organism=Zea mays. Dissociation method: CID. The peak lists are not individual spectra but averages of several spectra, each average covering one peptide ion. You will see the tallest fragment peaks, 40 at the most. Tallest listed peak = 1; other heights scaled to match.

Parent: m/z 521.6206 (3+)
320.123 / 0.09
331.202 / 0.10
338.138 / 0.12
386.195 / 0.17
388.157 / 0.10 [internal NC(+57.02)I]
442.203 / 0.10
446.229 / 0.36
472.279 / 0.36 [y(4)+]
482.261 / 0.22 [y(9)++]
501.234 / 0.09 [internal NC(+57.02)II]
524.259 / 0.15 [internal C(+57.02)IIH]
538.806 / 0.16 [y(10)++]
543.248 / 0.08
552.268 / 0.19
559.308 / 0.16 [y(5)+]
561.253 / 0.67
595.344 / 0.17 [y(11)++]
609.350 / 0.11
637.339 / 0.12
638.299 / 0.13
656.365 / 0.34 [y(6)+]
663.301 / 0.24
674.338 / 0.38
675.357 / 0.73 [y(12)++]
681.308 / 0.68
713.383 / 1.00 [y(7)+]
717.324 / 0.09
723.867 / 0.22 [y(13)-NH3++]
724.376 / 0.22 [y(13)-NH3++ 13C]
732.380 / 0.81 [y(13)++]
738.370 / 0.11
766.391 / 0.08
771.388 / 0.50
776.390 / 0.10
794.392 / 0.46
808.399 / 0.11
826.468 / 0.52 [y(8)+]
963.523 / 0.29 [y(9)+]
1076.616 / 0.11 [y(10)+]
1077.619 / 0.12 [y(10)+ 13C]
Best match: VNC(+57.02)IIHLGPSPVTR
Probability correct: 0.99
Modified residues: carbamidomethylation on C3 | Calculated mass: 1561.8399 Da | Explained intensity: 54% | Bonds covered: 10 of 13 | Order taken from the database: P11-R14